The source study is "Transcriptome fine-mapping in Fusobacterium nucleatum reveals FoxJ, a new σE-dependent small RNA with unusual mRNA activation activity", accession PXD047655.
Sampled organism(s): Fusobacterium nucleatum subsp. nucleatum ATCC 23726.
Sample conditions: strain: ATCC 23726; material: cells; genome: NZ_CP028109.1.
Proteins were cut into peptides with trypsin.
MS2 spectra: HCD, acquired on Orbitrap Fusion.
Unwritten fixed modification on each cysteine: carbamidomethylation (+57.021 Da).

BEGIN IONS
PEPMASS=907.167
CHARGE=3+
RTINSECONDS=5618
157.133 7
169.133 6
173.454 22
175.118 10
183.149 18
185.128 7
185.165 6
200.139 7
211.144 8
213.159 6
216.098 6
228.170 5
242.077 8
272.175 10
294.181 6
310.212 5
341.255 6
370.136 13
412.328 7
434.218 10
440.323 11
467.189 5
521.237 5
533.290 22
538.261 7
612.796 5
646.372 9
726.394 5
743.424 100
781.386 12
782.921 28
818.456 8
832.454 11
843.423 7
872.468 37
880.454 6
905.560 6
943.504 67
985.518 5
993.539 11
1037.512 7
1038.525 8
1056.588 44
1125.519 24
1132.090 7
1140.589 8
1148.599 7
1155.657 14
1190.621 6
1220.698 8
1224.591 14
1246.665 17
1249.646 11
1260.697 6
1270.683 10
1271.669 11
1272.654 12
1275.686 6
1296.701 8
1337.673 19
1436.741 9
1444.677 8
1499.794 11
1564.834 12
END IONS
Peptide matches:
#1 KVIVPRPDISDSAADVLAEPIVVCR, probability 0.99
Formula: C119H203N33O37S | Monoisotopic mass: 2718.4738 Da | Protein: 3-aminobutyryl-CoA ammonia lyase (kal, Q8RHX1) | Location: 88-112 | Protein's organism: Fusobacterium nucleatum
Annotated peaks:
175.12	y1
434.22	y3
533.29	y4
646.37	y5
743.42	y6
872.47	y7
943.50	y8
1056.59	y9
1155.66	y10
1270.68	y11
1499.79	y14
1140.59	y21^2+
1246.67	y23^2+
228.17	b2
341.26	b3
440.32	b4
905.56	b8
1220.70	b11
1564.83	b15
782.92	b15^2+
832.45	b16^2+
726.39	y6-NH3
211.14	b2-NH3
412.33	a4
157.13	internal LA-CO
185.13	internal LA
185.17	internal VI-CO
213.16	internal VI
310.21	internal IVP